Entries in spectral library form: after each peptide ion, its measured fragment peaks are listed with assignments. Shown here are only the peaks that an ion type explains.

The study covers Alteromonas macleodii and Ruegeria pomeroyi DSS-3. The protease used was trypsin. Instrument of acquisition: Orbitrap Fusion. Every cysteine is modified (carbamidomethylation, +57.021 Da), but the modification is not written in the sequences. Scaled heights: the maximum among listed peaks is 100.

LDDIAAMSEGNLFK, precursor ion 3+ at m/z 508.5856
(201.123,63%) [a(2)]
(229.118,49%) [b(2)]
(256.165,34%) [IAA internal]
(276.169,15%) [y(2)-H2O]
(283.103,19%) [EGN-H2O internal]
(294.181,65%) [y(2)]
(300.154,36%) [DIA internal]
(301.115,16%) [EGN internal]
(344.145,94%) [b(3)]
(371.194,22%) [DIAA internal]
(388.145,15%) [SEGN internal]
(407.265,22%) [y(3)]
(415.181,61%) [DDIA internal]
(528.267,14%) [b(5)]
(578.329,84%) [y(5)]
(599.301,16%) [b(6)]
(707.369,38%) [y(6)]
(794.403,100%) [y(7)]
ID confidence: confident, 98%